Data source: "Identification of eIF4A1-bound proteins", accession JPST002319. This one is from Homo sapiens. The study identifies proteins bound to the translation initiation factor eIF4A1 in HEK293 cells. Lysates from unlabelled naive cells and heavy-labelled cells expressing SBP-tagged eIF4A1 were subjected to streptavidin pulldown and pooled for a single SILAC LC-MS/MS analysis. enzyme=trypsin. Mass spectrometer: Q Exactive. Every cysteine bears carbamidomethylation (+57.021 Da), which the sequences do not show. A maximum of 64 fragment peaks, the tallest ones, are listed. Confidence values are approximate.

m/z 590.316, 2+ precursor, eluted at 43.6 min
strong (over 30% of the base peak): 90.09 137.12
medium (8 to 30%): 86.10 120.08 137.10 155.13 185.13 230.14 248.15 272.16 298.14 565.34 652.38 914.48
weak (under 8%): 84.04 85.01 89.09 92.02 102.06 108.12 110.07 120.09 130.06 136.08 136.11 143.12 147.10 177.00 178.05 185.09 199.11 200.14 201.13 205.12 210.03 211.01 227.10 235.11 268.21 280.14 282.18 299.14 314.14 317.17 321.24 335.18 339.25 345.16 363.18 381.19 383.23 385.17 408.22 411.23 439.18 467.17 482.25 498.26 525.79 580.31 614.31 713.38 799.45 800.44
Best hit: EK[Label:13C(6)15N(2)]DFSPEALK[Label:13C(6)15N(2)] [0.99]
PTMs: a heavy SILAC label on K2 and a heavy SILAC label on K10
Matched intensity: 56%
Bond coverage: 8 of 9
Interpreted peaks:
* 84.04 = imm(E-H2O)
* 86.10 = imm(L/I)
* 102.06 = a1
* 120.08 = imm(F)
* 137.12 = y1-H2O
* 155.13 = y1
* 248.15 = b2-H2O
* 268.21 = y2
* 298.14 = int. PEA
* 299.14 = b5-H2O(2+)
* 314.14 = int. SPE
* 321.24 = y3-H2O
* 339.25 = y3
* 363.18 = b3-H2O
* 381.19 = b3
* 385.17 = int. SPEA
* 411.23 = int. PEAL
* 525.79 = y9(2+)
* 565.34 = y5
* 652.38 = y6
* 799.45 = y7
* 914.48 = y8